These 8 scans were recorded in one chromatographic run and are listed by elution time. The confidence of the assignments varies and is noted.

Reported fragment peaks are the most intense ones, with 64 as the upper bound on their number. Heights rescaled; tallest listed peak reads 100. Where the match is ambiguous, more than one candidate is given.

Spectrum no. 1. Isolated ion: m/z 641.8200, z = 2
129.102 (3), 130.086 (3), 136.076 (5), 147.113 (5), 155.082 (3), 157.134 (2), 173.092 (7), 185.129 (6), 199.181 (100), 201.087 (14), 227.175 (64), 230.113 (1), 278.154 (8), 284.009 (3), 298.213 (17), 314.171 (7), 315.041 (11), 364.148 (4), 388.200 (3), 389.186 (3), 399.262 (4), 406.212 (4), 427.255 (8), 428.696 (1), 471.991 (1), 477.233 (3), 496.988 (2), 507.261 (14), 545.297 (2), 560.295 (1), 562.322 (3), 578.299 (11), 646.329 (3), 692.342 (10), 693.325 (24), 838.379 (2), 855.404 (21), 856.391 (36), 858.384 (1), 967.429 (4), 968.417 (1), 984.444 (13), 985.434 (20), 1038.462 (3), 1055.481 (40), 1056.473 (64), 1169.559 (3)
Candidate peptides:
* LLAEYN(deam)ATQMK (0.99)
Ions assigned:
129.102 3 y1-H2O
130.086 3 y1-NH3
136.076 5 immonium Y
147.113 5 y1
155.082 3 int. AT-H2O
157.134 2 int. LA-CO
173.092 7 int. AT
185.129 6 int. LA
199.181 100 a2
201.087 14 int. AE
227.175 64 b2
230.113 1 int. TQ
278.154 8 y2
284.009 3 unknown
298.213 17 b3
314.171 7 int. LAE
315.041 11 unknown
364.148 4 int. AEY
388.200 3 y3-H2O
389.186 3 y3-NH3
399.262 4 a4
406.212 4 y3
427.255 8 b4
428.696 1 y7 2+
471.991 1 unknown
477.233 3 int. LAEY
496.988 2 unknown
507.261 14 y4
545.297 2 unknown
560.295 1 unknown
562.322 3 unknown
578.299 11 y5
646.329 3 unknown
692.342 10 unknown
693.325 24 y6
838.379 2 y7-H2O
855.404 21 unknown
856.391 36 y7
858.384 1 unknown
967.429 4 y8-H2O
968.417 1 unknown
984.444 13 unknown
985.434 20 y8
1038.462 3 y9-H2O
1055.481 40 unknown
1056.473 64 y9
1169.559 3 y10

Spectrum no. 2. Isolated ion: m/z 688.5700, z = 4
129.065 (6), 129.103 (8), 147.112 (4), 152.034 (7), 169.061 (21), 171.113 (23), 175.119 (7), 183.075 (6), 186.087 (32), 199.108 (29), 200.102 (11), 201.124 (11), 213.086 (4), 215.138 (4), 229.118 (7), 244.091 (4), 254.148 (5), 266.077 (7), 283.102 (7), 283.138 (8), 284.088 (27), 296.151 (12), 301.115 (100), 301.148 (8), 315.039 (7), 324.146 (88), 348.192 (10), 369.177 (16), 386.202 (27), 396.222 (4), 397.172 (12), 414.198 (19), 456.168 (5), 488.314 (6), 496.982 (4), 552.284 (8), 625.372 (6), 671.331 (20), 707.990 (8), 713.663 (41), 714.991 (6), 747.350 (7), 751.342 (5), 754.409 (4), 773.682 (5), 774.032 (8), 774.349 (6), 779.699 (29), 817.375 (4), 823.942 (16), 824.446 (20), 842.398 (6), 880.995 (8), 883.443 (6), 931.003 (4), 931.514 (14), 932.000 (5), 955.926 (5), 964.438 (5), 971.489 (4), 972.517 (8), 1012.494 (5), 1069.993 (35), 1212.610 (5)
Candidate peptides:
* GQDLPTPDQDNGYHSLEEEHSLLR with an M+1 precursor (0.55)
* GQDLPTPDQ(deam)DNGYHSLEEEHSLLR (0.20)
* GQDLPTPDQDN(deam)GYHSLEEEHSLLR (0.15)
Ions assigned for the leading candidate:
129.065 6 unknown
129.103 8 unknown
147.112 4 unknown
152.034 7 unknown
169.061 21 b2-NH3
171.113 23 int. PT-CO
175.119 7 y1
183.075 6 unknown
186.087 32 b2
199.108 29 int. PT
200.102 11 unknown
201.124 11 int. SL
213.086 4 int. PD
215.138 4 unknown
229.118 7 int. DL
244.091 4 int. QD
254.148 5 unknown
266.077 7 unknown
283.102 7 b3-H2O
283.138 8 unknown
284.088 27 b3-NH3
296.151 12 unknown
301.115 100 b3
301.148 8 unknown
315.039 7 unknown
324.146 88 unknown
348.192 10 unknown
369.177 16 unknown
386.202 27 a4
396.222 4 unknown
397.172 12 b4-NH3
414.198 19 b4
456.168 5 unknown
488.314 6 y4
496.982 4 unknown
552.284 8 unknown
625.372 6 y5
671.331 20 unknown
707.990 8 unknown
713.663 41 y18 3+
714.991 6 unknown
747.350 7 y19 3+
751.342 5 unknown
754.409 4 y6
773.682 5 unknown
774.032 8 unknown
774.349 6 unknown
779.699 29 y20 3+
817.375 4 y21 3+
823.942 16 unknown
824.446 20 unknown
842.398 6 y14 2+
880.995 8 unknown
883.443 6 unknown
931.003 4 unknown
931.514 14 unknown
932.000 5 unknown
955.926 5 unknown
964.438 5 unknown
971.489 4 unknown
972.517 8 unknown
1012.494 5 y8
1069.993 35 y18 2+
1212.610 5 y10

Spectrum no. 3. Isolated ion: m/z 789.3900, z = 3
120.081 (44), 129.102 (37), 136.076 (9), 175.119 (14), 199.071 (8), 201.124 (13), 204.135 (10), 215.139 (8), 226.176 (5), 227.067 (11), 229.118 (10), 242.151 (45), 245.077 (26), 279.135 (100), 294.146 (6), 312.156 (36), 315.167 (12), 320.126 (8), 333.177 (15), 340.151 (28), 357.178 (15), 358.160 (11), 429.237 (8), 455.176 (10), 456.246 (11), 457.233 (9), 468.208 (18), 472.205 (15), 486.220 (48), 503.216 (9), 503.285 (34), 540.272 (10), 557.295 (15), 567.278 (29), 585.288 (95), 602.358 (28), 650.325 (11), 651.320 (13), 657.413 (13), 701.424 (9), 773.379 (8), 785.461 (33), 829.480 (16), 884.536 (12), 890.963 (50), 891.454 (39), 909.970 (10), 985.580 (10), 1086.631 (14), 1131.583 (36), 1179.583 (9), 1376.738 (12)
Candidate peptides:
* EDIQVPPGN(deam)GNIGNMQVVAVEGK (0.75)
* EDIQVPPGNGN(deam)IGNMQVVAVEGK (0.15)
Ions assigned for the leading candidate:
120.081 44 unknown
129.102 37 y1-H2O
136.076 9 unknown
175.119 14 unknown
199.071 8 unknown
201.124 13 int. DI-CO
204.135 10 y2
215.139 8 unknown
226.176 5 unknown
227.067 11 b2-H2O
229.118 10 int. DI
242.151 45 int. IQ
245.077 26 b2
279.135 100 unknown
294.146 6 unknown
312.156 36 unknown
315.167 12 y3-H2O
320.126 8 unknown
333.177 15 y3
340.151 28 b3-H2O
357.178 15 int. DIQ
358.160 11 b3
429.237 8 unknown
455.176 10 unknown
456.246 11 int. DIQV
457.233 9 unknown
468.208 18 b4-H2O
472.205 15 unknown
486.220 48 b4
503.216 9 unknown
503.285 34 y5
540.272 10 unknown
557.295 15 y11-H2O 2+
567.278 29 b5-H2O
585.288 95 b5
602.358 28 y6
650.325 11 unknown
651.320 13 unknown
657.413 13 unknown
701.424 9 y7
773.379 8 unknown
785.461 33 unknown
829.480 16 y8
884.536 12 unknown
890.963 50 unknown
891.454 39 y18 2+
909.970 10 unknown
985.580 10 unknown
1086.631 14 unknown
1131.583 36 y11
1179.583 9 unknown
1376.738 12 unknown

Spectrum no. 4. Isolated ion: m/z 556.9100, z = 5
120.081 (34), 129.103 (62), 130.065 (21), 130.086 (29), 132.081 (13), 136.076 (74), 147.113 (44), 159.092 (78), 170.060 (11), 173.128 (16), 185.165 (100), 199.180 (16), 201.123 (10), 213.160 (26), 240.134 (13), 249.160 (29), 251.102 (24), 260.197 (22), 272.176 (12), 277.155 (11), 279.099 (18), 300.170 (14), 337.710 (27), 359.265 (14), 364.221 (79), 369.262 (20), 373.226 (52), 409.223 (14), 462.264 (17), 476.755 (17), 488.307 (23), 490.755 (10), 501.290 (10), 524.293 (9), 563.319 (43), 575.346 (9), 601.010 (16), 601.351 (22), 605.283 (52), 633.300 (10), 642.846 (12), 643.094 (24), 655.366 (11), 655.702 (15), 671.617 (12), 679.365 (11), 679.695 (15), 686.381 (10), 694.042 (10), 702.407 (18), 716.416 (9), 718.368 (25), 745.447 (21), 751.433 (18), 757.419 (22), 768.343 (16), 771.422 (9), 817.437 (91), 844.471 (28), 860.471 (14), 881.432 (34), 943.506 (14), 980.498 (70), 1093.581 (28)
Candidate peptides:
* VIRWFDYLWANKKTVDEKEVLK (0.99)
Ions assigned:
120.081 34 immonium F
129.103 62 y1-H2O
130.065 21 unknown
130.086 29 y1-NH3
132.081 13 unknown
136.076 74 immonium Y
147.113 44 y1
159.092 78 immonium W
170.060 11 unknown
173.128 16 int. TV-CO
185.165 100 a2
199.180 16 unknown
201.123 10 int. TV
213.160 26 b2
240.134 13 unknown
249.160 29 int. YL-CO
251.102 24 int. DY-CO
260.197 22 y2
272.176 12 int. LW-CO
277.155 11 int. YL
279.099 18 int. DY
300.170 14 int. LW
337.710 27 unknown
359.265 14 y3
364.221 79 y6-H2O 2+
369.262 20 b3
373.226 52 y6 2+
409.223 14 b6 2+
462.264 17 unknown
476.755 17 unknown
488.307 23 y4
490.755 10 b7 2+
501.290 10 y13 3+
524.293 9 unknown
563.319 43 y14 3+
575.346 9 unknown
601.010 16 y15 3+
601.351 22 unknown
605.283 52 int. RWFD
633.300 10 unknown
642.846 12 unknown
643.094 24 unknown
655.366 11 y16 3+
655.702 15 y16 3+ iso1
671.617 12 unknown
679.365 11 b16 3+
679.695 15 b16 3+ iso1
686.381 10 unknown
694.042 10 unknown
702.407 18 b5
716.416 9 unknown
718.368 25 unknown
745.447 21 y6
751.433 18 y13 2+
757.419 22 unknown
768.343 16 unknown
771.422 9 unknown
817.437 91 b6
844.471 28 y14 2+
860.471 14 y7
881.432 34 unknown
943.506 14 unknown
980.498 70 b7
1093.581 28 b8

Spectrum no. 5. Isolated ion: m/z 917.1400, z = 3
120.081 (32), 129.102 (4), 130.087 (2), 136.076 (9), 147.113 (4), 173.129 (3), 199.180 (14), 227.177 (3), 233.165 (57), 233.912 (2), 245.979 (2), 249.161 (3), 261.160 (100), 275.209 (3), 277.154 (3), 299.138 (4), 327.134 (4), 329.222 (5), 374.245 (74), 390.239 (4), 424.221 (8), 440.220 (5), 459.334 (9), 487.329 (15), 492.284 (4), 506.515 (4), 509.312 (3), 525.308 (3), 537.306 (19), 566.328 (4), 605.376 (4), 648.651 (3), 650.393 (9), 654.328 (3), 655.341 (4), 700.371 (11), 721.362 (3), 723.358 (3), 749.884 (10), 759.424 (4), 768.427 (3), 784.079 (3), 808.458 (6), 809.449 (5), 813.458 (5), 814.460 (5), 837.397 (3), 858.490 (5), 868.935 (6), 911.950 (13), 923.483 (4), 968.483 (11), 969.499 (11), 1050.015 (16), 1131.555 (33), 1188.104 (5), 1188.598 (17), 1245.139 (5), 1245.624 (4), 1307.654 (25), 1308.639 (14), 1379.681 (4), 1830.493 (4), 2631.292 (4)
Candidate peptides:
* LFLIYYISTQQAPSEADLEQYKK with an M+1 precursor (0.90)
Ions assigned:
120.081 32 immonium F
129.102 4 y1-H2O
130.087 2 y1-NH3
136.076 9 immonium Y
147.113 4 y1
173.129 3 unknown
199.180 14 int. LI-CO
227.177 3 int. LI
233.165 57 a2
233.912 2 unknown
245.979 2 unknown
249.161 3 int. IY-CO
261.160 100 b2
275.209 3 y2
277.154 3 int. IY
299.138 4 int. YY-CO
327.134 4 int. YY
329.222 5 unknown
374.245 74 b3
390.239 4 int. LIY
424.221 8 unknown
440.220 5 int. IYY
459.334 9 a4
487.329 15 b4
492.284 4 unknown
506.515 4 unknown
509.312 3 unknown
525.308 3 unknown
537.306 19 int. FLIY
566.328 4 y4
605.376 4 unknown
648.651 3 unknown
650.393 9 b5
654.328 3 y11 2+
655.341 4 unknown
700.371 11 unknown
721.362 3 unknown
723.358 3 unknown
749.884 10 unknown
759.424 4 unknown
768.427 3 unknown
784.079 3 unknown
808.458 6 y6
809.449 5 unknown
813.458 5 b6
814.460 5 b6 iso1
837.397 3 unknown
858.490 5 unknown
868.935 6 unknown
911.950 13 y16 2+
923.483 4 y7
968.483 11 y17 2+
969.499 11 unknown
1050.015 16 y18 2+
1131.555 33 y19 2+
1188.104 5 y20 2+
1188.598 17 y20 2+ iso1
1245.139 5 unknown
1245.624 4 unknown
1307.654 25 y11
1308.639 14 unknown
1379.681 4 unknown
1830.493 4 unknown
2631.292 4 unknown

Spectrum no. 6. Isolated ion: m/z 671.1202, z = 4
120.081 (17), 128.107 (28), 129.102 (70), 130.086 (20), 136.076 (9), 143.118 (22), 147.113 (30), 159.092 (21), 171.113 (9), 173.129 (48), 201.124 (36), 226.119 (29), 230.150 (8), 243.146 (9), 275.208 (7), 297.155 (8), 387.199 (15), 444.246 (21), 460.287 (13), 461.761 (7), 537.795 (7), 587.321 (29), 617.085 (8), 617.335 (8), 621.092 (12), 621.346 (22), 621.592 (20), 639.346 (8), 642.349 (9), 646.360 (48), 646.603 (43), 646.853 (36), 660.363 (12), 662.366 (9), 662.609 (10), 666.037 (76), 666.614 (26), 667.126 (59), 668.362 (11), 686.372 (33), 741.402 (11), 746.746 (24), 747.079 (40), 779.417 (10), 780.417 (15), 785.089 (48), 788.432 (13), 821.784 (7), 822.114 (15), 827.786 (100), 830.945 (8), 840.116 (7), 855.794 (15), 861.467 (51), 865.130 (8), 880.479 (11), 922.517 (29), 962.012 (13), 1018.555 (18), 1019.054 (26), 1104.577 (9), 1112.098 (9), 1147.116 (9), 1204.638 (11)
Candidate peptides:
* VTKDLETRVIRWFDYLWANKK (0.99)
Ions assigned:
120.081 17 immonium F
128.107 28 unknown
129.102 70 y1-H2O
130.086 20 y1-NH3
136.076 9 immonium Y
143.118 22 unknown
147.113 30 y1
159.092 21 immonium W
171.113 9 unknown
173.129 48 a2
201.124 36 b2
226.119 29 unknown
230.150 8 int. TK
243.146 9 int. NK
275.208 7 y2
297.155 8 unknown
387.199 15 int. ETR
444.246 21 b4
460.287 13 y4
461.761 7 y7 2+
537.795 7 unknown
587.321 29 b14 3+
617.085 8 unknown
617.335 8 unknown
621.092 12 y19 4+
621.346 22 y19 4+ iso1
621.592 20 y19 4+ iso2
639.346 8 unknown
642.349 9 unknown
646.360 48 unknown
646.603 43 unknown
646.853 36 unknown
660.363 12 unknown
662.366 9 unknown
662.609 10 unknown
666.037 76 y15 3+
666.614 26 prec-H2O 4+
667.126 59 unknown
668.362 11 b6-H2O
686.372 33 b6
741.402 11 b17 3+
746.746 24 y17 3+
747.079 40 y17 3+ iso1
779.417 10 unknown
780.417 15 unknown
785.089 48 y18 3+
788.432 13 unknown
821.784 7 unknown
822.114 15 unknown
827.786 100 y19 3+
830.945 8 unknown
840.116 7 unknown
855.794 15 unknown
861.467 51 y20 3+
865.130 8 unknown
880.479 11 b14 2+
922.517 29 y7
962.012 13 b15 2+
1018.555 18 b16 2+
1019.054 26 b16 2+ iso1
1104.577 9 unknown
1112.098 9 unknown
1147.116 9 b18 2+
1204.638 11 unknown

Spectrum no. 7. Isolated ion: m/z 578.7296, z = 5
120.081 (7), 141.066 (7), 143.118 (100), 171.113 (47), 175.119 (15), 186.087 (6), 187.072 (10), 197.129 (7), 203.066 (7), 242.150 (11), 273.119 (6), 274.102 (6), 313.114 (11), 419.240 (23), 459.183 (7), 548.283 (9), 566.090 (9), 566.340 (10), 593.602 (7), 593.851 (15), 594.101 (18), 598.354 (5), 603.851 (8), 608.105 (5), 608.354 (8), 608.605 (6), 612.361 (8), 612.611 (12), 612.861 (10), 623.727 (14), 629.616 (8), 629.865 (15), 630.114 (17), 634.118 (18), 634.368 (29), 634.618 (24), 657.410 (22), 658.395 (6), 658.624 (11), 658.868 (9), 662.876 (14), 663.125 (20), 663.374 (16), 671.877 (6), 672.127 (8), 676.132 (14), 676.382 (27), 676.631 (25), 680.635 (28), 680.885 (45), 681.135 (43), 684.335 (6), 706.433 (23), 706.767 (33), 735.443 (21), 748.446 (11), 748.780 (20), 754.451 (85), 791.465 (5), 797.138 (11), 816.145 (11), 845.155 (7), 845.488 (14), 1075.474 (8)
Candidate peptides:
* GLADSGQGSFTGQGIARLSRLIFLLRR (0.90)
Ions assigned:
120.081 7 immonium F
141.066 7 unknown
143.118 100 a2
171.113 47 b2
175.119 15 y1
186.087 6 unknown
187.072 10 unknown
197.129 7 unknown
203.066 7 unknown
242.150 11 b3
273.119 6 int. SGQ
274.102 6 int. ADS
313.114 11 unknown
419.240 23 unknown
459.183 7 unknown
548.283 9 unknown
566.090 9 unknown
566.340 10 unknown
593.602 7 unknown
593.851 15 unknown
594.101 18 unknown
598.354 5 unknown
603.851 8 unknown
608.105 5 unknown
608.354 8 unknown
608.605 6 unknown
612.361 8 unknown
612.611 12 unknown
612.861 10 unknown
623.727 14 y16 3+
629.616 8 unknown
629.865 15 unknown
630.114 17 unknown
634.118 18 unknown
634.368 29 unknown
634.618 24 unknown
657.410 22 y17 3+
658.395 6 unknown
658.624 11 unknown
658.868 9 unknown
662.876 14 unknown
663.125 20 unknown
663.374 16 unknown
671.877 6 unknown
672.127 8 unknown
676.132 14 unknown
676.382 27 unknown
676.631 25 unknown
680.635 28 unknown
680.885 45 unknown
681.135 43 unknown
684.335 6 unknown
706.433 23 y18 3+
706.767 33 y18 3+ iso1
735.443 21 y19 3+
748.446 11 unknown
748.780 20 unknown
754.451 85 y20 3+
791.465 5 unknown
797.138 11 y21 3+
816.145 11 y22 3+
845.155 7 y23 3+
845.488 14 y23 3+ iso1
1075.474 8 unknown

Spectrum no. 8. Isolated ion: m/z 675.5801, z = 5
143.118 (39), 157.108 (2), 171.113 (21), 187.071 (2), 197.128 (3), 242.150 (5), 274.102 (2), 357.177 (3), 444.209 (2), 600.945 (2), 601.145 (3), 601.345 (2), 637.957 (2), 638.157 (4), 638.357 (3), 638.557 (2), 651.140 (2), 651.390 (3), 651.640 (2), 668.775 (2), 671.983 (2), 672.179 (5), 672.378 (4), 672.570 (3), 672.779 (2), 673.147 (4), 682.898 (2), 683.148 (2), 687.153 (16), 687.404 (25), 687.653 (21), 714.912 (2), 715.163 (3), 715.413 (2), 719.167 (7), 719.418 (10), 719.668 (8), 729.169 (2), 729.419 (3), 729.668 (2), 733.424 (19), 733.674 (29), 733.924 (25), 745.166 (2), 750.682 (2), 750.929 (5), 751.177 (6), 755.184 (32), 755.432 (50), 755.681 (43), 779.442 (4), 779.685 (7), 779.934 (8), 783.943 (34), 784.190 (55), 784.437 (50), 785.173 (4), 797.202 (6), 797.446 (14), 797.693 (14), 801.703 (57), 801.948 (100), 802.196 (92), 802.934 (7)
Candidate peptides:
* GLADSGQGSFTGQGIARLSRLIFLLRRWAAR (0.60)
Ions assigned:
143.118 39 a2
157.108 2 y1-H2O
171.113 21 b2
187.071 2 unknown
197.128 3 unknown
242.150 5 b3
274.102 2 unknown
357.177 3 b4
444.209 2 b5
600.945 2 unknown
601.145 3 unknown
601.345 2 unknown
637.957 2 unknown
638.157 4 unknown
638.357 3 unknown
638.557 2 unknown
651.140 2 unknown
651.390 3 unknown
651.640 2 unknown
668.775 2 unknown
671.983 2 prec-H2O 5+
672.179 5 prec-NH3 5+
672.378 4 prec-NH3 5+ iso1
672.570 3 unknown
672.779 2 unknown
673.147 4 unknown
682.898 2 unknown
683.148 2 unknown
687.153 16 unknown
687.404 25 unknown
687.653 21 unknown
714.912 2 unknown
715.163 3 unknown
715.413 2 unknown
719.167 7 unknown
719.418 10 unknown
719.668 8 unknown
729.169 2 unknown
729.419 3 unknown
729.668 2 unknown
733.424 19 unknown
733.674 29 unknown
733.924 25 unknown
745.166 2 unknown
750.682 2 unknown
750.929 5 unknown
751.177 6 unknown
755.184 32 unknown
755.432 50 unknown
755.681 43 unknown
779.442 4 unknown
779.685 7 unknown
779.934 8 unknown
783.943 34 unknown
784.190 55 unknown
784.437 50 unknown
785.173 4 unknown
797.202 6 unknown
797.446 14 unknown
797.693 14 unknown
801.703 57 unknown
801.948 100 unknown
802.196 92 unknown
802.934 7 unknown

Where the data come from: The sample comes from Homo sapiens. Cleaved with trypsin. The technique used to fragment the peptides was HCD.